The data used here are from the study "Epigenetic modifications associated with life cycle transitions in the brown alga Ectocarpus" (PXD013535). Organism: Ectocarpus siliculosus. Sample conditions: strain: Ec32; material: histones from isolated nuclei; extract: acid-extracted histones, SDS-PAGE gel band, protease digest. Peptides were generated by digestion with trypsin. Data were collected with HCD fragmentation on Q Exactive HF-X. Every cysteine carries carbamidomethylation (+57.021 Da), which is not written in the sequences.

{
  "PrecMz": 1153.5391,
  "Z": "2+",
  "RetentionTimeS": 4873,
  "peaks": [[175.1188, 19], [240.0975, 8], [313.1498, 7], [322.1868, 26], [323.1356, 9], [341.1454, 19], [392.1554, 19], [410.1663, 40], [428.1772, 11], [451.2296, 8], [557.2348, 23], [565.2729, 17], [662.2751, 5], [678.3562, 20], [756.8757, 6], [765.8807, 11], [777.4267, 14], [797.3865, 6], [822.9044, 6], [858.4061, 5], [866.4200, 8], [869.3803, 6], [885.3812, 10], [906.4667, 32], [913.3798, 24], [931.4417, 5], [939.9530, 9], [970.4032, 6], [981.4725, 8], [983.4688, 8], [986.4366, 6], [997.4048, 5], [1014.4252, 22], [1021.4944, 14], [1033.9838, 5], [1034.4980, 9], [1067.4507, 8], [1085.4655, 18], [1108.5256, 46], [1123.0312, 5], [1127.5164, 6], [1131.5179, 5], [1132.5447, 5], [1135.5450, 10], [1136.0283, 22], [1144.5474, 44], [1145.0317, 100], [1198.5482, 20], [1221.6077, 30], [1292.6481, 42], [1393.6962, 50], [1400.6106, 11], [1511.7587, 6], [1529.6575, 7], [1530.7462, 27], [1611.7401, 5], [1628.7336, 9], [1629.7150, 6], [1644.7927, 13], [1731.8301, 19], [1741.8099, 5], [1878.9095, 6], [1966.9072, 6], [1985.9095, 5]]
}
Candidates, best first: {"[+27.9949]-PNTSFSNHTALSDEVLNEFR": 0.75}
Assignments:
175.1188: y1
240.0975: b2
313.1498: a3
322.1868: y2
323.1356: b3-H2O
341.1454: b3
410.1663: b4-H2O
428.1772: b4
451.2296: y3
557.2348: b5-H2O
565.2729: y4
662.2751: b6
678.3562: y5
756.8757: y13-H2O++
765.8807: y13++
777.4267: y6
822.9044: y14++
866.4200: y15++
885.3812: a8
906.4667: y7
913.3798: b8
931.4417: y16-NH3++
939.9530: y16++
983.4688: y17++
986.4366: a9
997.4048: b9-NH3
1014.4252: b9
1021.4944: y8
1033.9838: y18++
1067.4507: b10-H2O
1085.4655: b10
1108.5256: y9
1145.0317: parent-NH3++
1198.5482: b11
1221.6077: y10
1292.6481: y11
1393.6962: y12
1400.6106: b13
1529.6575: b14
1530.7462: y13
1644.7927: y14
1731.8301: y15
1741.8099: b16
1878.9095: y16